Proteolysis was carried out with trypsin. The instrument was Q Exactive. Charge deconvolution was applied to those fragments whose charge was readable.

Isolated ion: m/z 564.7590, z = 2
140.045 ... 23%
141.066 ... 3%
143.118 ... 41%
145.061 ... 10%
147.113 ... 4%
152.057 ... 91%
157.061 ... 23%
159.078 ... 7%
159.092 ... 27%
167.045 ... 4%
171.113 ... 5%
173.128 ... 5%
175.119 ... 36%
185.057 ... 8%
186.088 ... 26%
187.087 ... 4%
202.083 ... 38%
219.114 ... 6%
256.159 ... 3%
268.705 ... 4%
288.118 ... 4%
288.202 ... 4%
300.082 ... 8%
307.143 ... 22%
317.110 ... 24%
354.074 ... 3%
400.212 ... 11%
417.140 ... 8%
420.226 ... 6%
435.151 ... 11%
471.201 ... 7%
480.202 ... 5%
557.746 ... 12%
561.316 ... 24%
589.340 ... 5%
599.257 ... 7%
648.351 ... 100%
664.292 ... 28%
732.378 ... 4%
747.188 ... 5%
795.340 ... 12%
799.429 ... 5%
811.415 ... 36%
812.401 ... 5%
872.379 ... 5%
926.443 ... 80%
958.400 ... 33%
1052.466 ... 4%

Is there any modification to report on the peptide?
Yes, record carbamidomethylation on C8.

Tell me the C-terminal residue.
K = lysine.

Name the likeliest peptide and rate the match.
  AVYMDELC[Carbamidomethyl]K [strong, 90%]

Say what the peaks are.
| m/z | ion |
|---|---|
| 143.12 | a2 |
| 147.11 | y1 |
| 171.11 | b2 |
| 307.14 | y2 |
| 420.23 | y3 |
| 664.29 | y5 |
| 795.34 | y6 |
| 958.40 | y7 |
Looks chimeric with: SNDYSC[Carbamidomethyl]LIR (2+, m/z 564.26): y1 175.12, b2 202.08, y2 288.20, b3 317.11, y4 561.32, y5 648.35, y6 811.42, y7 926.44